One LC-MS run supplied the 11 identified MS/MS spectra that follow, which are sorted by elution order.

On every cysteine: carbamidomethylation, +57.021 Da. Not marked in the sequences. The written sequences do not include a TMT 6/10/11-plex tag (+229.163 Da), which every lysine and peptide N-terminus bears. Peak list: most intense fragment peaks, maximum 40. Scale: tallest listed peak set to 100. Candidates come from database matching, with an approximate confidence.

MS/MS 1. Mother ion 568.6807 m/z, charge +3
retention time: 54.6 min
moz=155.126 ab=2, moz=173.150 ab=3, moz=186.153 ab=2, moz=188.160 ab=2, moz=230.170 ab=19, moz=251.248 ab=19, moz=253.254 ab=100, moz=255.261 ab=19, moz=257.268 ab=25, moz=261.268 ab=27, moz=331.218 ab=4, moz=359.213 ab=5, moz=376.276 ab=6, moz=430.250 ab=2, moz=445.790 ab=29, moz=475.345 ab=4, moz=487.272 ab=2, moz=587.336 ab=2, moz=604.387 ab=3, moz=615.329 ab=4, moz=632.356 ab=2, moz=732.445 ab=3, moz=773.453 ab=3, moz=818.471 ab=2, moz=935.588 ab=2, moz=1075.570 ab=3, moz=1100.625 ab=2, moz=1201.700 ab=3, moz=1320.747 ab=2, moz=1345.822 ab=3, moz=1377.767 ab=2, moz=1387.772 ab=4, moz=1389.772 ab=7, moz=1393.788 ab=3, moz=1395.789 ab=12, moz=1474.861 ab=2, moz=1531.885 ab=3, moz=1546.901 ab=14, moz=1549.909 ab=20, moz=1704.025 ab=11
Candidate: EAGQKQEVK 90%
Precursor error: +1.0 ppm; Backbone bonds with an ion: 8 of 8
Peak labels: whole tag at 230.170, a(1) at 331.218, b(1) at 359.213, y(1) at 376.276, b(2) at 430.250, y(2) at 475.345, b(3) at 487.272, a(4) at 587.336, y(3) at 604.387, b(4) at 615.329, y(4) at 732.445, y(8) at 1345.822, precursor at 1704.025

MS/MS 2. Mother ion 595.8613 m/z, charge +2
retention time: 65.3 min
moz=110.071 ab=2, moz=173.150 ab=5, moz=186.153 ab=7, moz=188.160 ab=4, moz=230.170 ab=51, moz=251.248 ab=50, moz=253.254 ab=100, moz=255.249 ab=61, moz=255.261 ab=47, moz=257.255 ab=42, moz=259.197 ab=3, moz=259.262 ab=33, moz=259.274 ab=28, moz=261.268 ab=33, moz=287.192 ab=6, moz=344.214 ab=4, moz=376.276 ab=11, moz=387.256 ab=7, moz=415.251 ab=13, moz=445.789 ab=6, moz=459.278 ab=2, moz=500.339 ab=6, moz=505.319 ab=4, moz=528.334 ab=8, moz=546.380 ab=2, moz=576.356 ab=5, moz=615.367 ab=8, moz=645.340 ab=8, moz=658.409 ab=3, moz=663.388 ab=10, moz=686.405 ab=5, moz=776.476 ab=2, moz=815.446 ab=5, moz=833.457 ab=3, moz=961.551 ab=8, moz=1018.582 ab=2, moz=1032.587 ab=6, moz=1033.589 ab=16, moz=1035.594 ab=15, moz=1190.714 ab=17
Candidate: GGAISAEK 90%
Precursor error: +0.7 ppm; Backbone bonds with an ion: 7 of 7
Peak labels: whole tag at 230.170, a(1) at 259.197, b(1) at 287.192, b(2) at 344.214, y(1) at 376.276, a(3) at 387.256, b(3) at 415.251, a(4) at 500.339, y(2) at 505.319, b(4) at 528.334, y(3) at 576.356, b(5) at 615.367, a(6) at 658.409, y(4) at 663.388, b(6) at 686.405, y(5) at 776.476, b(7) at 815.446, precursor at 1190.714

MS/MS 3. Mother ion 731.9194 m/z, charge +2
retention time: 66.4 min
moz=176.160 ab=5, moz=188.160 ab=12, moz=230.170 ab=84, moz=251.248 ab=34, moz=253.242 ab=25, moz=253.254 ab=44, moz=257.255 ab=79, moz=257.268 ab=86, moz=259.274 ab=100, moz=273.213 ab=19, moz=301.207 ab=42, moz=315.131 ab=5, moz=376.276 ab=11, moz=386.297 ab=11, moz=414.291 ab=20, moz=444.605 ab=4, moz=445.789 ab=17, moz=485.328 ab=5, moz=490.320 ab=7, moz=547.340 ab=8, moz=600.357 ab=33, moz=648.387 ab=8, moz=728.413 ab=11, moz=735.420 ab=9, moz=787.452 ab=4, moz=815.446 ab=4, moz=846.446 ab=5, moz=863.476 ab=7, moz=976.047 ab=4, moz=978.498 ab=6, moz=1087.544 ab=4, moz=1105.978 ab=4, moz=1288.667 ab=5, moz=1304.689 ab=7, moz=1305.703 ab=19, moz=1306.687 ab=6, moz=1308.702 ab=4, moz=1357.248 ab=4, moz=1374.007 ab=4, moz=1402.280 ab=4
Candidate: ALADQSTGNK 99%
Precursor error: +3.4 ppm; Backbone bonds with an ion: 9 of 9
Peak labels: whole tag at 230.170, a(1) at 273.213, b(1) at 301.207, int ADQ at 315.131, y(1) at 376.276, a(2) at 386.297, b(2) at 414.291, b(3) at 485.328, y(2) at 490.320, y(3) at 547.340, b(4) at 600.357, y(4) at 648.387, b(5) at 728.413, y(5) at 735.420, a(6) at 787.452, b(6) at 815.446, y(6)-NH3 at 846.446, y(6) at 863.476, y(7) at 978.498

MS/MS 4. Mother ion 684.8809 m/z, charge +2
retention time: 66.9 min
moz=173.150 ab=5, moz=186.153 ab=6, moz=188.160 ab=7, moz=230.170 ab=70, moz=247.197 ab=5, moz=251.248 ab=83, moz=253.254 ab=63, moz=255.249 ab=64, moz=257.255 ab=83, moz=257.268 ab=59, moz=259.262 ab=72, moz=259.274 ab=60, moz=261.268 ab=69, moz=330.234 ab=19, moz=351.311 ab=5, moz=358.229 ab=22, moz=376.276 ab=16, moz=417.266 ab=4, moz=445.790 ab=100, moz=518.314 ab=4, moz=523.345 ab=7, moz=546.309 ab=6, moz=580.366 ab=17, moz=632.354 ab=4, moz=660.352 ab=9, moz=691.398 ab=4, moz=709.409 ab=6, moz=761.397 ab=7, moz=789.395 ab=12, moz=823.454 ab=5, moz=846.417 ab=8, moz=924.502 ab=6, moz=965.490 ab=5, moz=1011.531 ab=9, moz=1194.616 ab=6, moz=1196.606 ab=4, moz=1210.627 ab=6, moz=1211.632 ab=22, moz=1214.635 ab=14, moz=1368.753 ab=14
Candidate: QSTNEGFK 99%
Precursor error: +1.6 ppm; Backbone bonds with an ion: 7 of 7
Peak labels: whole tag at 230.170, a(1) at 330.234, b(1) at 358.229, y(1) at 376.276, a(2) at 417.266, a(3) at 518.314, y(2) at 523.345, b(3) at 546.309, y(3) at 580.366, a(4) at 632.354, b(4) at 660.352, y(4)-H2O at 691.398, y(4) at 709.409, a(5) at 761.397, b(5) at 789.395, y(5) at 823.454, b(6) at 846.417, y(6) at 924.502, y(7) at 1011.531, precursor at 1368.753

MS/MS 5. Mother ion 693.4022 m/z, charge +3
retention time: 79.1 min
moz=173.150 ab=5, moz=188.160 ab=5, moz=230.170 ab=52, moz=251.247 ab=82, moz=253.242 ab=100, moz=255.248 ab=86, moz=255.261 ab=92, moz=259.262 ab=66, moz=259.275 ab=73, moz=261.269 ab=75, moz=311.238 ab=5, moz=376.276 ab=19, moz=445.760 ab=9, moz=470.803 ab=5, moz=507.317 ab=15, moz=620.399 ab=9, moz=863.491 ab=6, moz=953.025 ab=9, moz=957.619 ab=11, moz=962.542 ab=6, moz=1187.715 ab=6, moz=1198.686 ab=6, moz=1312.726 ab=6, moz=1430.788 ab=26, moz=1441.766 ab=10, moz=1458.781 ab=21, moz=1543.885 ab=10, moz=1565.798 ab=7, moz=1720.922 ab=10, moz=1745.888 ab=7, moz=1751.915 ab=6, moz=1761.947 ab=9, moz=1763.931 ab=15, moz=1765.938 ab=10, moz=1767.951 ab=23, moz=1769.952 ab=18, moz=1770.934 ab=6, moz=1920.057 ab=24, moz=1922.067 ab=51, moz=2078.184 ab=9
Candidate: KVRDEENELMK 90%
Precursor error: +1.8 ppm; Backbone bonds with an ion: 5 of 10
Peak labels: whole tag at 230.170, y(1) at 376.276, b(4)-NH3 2+ at 470.803, y(2) at 507.317, y(3) at 620.399, y(5) at 863.491, b(4) at 957.619, b(6)-NH3 at 1198.686, b(7)-NH3 at 1312.726, b(8)-NH3 at 1441.766, b(8) at 1458.781, precursor at 2078.184

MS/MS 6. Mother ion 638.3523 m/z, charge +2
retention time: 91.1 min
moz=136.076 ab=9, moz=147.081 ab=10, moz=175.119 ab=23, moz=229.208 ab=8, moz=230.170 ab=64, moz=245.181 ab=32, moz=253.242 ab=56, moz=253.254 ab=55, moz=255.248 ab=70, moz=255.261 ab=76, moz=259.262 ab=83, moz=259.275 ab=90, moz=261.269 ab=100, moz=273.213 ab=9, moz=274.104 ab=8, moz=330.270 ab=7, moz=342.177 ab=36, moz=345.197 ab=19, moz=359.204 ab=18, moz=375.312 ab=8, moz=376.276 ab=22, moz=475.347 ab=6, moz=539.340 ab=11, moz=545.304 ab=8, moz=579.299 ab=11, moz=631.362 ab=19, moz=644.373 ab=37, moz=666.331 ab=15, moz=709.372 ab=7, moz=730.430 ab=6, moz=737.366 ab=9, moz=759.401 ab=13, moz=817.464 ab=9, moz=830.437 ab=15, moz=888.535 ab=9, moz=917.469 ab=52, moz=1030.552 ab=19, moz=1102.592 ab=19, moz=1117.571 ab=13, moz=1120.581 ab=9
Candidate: DFSSAYK 90%
Precursor error: -0.9 ppm; Backbone bonds with an ion: 5 of 6
Peak labels: Imm-Y at 136.076, whole tag at 230.170, b(1) at 345.197, y(1) at 376.276, y(2) at 539.340, b(3) at 579.299, b(4) at 666.331, a(5) at 709.372, b(5) at 737.366

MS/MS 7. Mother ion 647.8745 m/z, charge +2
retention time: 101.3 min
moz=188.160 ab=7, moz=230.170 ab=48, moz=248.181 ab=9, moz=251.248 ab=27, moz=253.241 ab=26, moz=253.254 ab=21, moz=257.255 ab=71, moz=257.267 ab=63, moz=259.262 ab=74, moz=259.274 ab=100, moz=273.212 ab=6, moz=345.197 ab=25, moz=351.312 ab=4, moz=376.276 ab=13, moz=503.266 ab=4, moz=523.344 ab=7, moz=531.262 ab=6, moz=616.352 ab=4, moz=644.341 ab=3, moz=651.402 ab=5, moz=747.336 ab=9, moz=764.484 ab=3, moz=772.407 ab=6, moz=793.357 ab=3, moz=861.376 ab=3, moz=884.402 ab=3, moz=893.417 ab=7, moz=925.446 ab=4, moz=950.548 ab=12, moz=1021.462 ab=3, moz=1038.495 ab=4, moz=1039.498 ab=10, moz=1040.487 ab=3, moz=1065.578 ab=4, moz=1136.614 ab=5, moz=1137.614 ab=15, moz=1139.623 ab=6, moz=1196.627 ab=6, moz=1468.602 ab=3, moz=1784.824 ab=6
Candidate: DGEIQFK 90%
Precursor error: +0.8 ppm; Backbone bonds with an ion: 5 of 6
Peak labels: whole tag at 230.170, b(1) at 345.197, y(1) at 376.276, a(3) at 503.266, y(2) at 523.344, b(3) at 531.262, a(4) at 616.352, b(4) at 644.341, y(3) at 651.402, y(4) at 764.484, b(5) at 772.407, y(6) at 950.548

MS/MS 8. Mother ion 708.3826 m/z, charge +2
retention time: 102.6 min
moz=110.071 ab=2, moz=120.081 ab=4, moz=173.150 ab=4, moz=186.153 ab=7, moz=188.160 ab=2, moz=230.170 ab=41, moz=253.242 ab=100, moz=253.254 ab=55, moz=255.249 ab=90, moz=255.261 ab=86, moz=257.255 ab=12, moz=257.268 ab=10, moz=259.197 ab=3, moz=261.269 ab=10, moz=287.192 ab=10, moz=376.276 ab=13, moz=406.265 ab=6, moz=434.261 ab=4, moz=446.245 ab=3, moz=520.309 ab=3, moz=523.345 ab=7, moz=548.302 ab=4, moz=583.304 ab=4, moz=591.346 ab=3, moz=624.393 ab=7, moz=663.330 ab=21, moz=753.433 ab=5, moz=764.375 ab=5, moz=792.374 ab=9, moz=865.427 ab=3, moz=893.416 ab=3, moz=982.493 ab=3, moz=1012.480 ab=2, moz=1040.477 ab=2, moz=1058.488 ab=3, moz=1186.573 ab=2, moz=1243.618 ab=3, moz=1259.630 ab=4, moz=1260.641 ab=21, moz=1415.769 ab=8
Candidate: GFNDETFK 99%
Precursor error: +0.6 ppm; Backbone bonds with an ion: 7 of 7
Peak labels: Imm-F at 120.081, whole tag at 230.170, a(1) at 259.197, b(1) at 287.192, y(1) at 376.276, a(2) at 406.265, b(2) at 434.261, a(3) at 520.309, y(2) at 523.345, b(3) at 548.302, y(3) at 624.393, b(4) at 663.330, y(4) at 753.433, a(5) at 764.375, b(5) at 792.374, a(6) at 865.427, b(6) at 893.416

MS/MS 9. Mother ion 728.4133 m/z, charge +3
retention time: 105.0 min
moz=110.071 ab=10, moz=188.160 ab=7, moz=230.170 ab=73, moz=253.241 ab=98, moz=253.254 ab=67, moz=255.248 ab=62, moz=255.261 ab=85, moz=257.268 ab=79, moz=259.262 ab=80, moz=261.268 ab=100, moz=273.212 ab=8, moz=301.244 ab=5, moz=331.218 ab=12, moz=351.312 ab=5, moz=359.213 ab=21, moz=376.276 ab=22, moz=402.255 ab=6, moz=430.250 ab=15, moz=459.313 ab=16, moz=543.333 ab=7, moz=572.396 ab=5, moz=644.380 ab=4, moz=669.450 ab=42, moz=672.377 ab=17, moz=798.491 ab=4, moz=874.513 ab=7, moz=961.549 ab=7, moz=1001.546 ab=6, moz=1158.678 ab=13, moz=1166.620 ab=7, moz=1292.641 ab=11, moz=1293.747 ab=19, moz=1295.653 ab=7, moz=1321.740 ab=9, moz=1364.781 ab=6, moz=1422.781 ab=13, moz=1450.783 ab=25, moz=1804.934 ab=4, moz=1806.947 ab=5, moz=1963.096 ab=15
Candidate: EALEKEYEPLM[+15.9949]K 90%
Precursor error: +0.8 ppm; Backbone bonds with an ion: 8 of 11
Peak labels: whole tag at 230.170, a(1) at 331.218, b(1) at 359.213, y(1) at 376.276, a(2) at 402.255, b(2) at 430.250, y(2)-CH4SO at 459.313, b(3) at 543.333, y(3)-CH4SO at 572.396, a(4) at 644.380, y(4)-CH4SO at 669.450, b(4) at 672.377, y(5)-CH4SO at 798.491, y(6)-CH4SO at 961.549, b(6) at 1158.678, a(7) at 1293.747, b(7) at 1321.740, a(8) at 1422.781, b(8) at 1450.783

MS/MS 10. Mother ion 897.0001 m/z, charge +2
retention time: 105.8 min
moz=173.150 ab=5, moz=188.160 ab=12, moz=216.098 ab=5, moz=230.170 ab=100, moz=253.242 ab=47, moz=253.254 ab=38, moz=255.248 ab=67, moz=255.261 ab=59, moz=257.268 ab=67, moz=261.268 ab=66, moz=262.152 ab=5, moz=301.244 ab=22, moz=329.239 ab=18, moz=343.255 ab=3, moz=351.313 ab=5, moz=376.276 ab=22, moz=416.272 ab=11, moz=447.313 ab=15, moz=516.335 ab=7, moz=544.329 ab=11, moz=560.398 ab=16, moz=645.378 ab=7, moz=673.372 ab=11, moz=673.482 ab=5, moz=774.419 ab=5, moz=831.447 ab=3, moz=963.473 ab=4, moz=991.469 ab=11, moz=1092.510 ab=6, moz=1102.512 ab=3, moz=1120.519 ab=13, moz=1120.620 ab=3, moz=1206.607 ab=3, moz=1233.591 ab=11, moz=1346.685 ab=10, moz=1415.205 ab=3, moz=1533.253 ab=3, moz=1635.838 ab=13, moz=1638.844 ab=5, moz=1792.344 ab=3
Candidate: VSQETGCEILAK 99%
Precursor error: +2.8 ppm; Backbone bonds with an ion: 11 of 11
Peak labels: whole tag at 230.170, a(1) at 301.244, b(1) at 329.239, y(1) at 376.276, b(2) at 416.272, y(2) at 447.313, a(3) at 516.335, b(3) at 544.329, y(3) at 560.398, a(4) at 645.378, b(4) at 673.372, y(4) at 673.482, b(5) at 774.419, b(6) at 831.447, a(7) at 963.473, b(7) at 991.469, b(8)-H2O at 1102.512, b(8) at 1120.519, y(8) at 1120.620, b(9) at 1233.591, b(10) at 1346.685

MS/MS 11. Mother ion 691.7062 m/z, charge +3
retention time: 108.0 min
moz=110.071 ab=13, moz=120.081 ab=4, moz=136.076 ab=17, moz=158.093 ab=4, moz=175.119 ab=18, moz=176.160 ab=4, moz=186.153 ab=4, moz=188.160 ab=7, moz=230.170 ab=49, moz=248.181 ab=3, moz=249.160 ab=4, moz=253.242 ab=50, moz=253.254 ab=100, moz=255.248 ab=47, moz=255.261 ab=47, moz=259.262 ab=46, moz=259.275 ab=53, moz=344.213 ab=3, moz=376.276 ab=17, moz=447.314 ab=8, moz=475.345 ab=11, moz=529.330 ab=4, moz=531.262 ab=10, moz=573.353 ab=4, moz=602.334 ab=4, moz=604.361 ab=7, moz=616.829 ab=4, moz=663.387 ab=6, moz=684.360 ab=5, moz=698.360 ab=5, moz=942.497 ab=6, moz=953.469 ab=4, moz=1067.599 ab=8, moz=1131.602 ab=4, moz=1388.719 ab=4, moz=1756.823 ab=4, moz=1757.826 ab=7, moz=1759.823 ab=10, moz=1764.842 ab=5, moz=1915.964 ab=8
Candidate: GEDGGKETYLNYIR 90%
Precursor error: +1.1 ppm; Backbone bonds with an ion: 5 of 13
Peak labels: Imm-Y at 136.076, y(1)-NH3 at 158.093, y(1) at 175.119, whole tag at 230.170, b(3) at 531.262, b(8) 2+ at 616.829, b(9) 2+ at 698.360, y(7) at 942.497, b(7) at 1131.602

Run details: Taxonomy: Mytilus galloprovincialis. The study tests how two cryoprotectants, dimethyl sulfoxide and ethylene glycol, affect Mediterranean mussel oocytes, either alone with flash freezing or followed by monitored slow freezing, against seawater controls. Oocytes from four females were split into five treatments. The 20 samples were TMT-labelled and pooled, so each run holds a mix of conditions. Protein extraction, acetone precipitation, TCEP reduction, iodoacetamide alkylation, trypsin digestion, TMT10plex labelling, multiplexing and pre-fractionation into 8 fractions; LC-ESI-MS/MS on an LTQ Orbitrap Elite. The sample: material: oocytes; multiplexed conditions: seawater control, DMSO 1.5 M, ethylene glycol 1.5 M, each cryoprotectant with flash freezing or monitored slow freezing; fraction: 4. Digestion enzyme: trypsin. Measurements were performed with LTQ Orbitrap Elite as the instrument.